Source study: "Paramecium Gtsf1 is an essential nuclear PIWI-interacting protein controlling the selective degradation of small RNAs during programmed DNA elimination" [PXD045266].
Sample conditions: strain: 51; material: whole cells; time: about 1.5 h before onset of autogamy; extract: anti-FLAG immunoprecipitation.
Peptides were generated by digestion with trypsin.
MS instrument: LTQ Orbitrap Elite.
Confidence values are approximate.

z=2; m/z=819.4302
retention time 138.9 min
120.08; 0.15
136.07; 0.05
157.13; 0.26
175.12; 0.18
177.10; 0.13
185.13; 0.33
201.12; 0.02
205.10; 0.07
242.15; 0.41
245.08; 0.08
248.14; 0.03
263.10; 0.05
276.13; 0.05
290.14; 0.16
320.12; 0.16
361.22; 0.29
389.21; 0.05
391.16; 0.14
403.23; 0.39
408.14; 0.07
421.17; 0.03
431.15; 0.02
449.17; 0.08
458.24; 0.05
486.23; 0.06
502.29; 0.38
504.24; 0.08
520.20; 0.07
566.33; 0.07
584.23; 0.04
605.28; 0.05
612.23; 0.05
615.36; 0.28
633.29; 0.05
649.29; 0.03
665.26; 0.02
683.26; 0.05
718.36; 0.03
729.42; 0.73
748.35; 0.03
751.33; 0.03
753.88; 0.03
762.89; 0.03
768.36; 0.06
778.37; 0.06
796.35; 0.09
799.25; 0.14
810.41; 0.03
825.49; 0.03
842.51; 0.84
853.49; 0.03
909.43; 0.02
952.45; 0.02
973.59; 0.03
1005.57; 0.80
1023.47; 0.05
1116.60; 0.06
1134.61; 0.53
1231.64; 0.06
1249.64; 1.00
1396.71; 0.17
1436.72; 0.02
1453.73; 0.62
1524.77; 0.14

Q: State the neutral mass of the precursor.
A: The calculation (m/z − 1.00728) × 2 returns 1636.846 Da.

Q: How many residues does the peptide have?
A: Residues: 14.

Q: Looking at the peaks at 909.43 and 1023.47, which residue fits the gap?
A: Subtraction gives 114.04, which matches the residue mass of asparagine (N) (114.04).

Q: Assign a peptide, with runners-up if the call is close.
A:
#1 LAGFDEYLNLVLDR	99%

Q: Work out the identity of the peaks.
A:
F immonium	120.08
Y immonium	136.07
a2	157.13
y1	175.12
int GF-CO	177.10
b2	185.13
int GF	205.10
b3	242.15
int DE	245.08
int FD	263.10
int AGF	276.13
y2	290.14
int GFD	320.12
a4	361.22
b4	389.21
int AGFD	391.16
y3	403.23
int DEY	408.14
int GFDE	449.17
b5-H2O	486.23
y4	502.29
b5	504.24
b6	633.29
y12-H2O++	718.36
y6	729.42
y13-H2O++	753.88
y13++	762.89
a7	768.36
b7	796.35
p-H2O++	810.41
y7-NH3	825.49
y7	842.51
b8	909.43
y8	1005.57
b9	1023.47
y9-H2O	1116.60
y9	1134.61
y10-H2O	1231.64
y10	1249.64
y11	1396.71
y12-NH3	1436.72
y12	1453.73
y13	1524.77

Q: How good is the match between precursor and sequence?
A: Against the calculated m/z of 819.4303, the error is -0.1 ppm.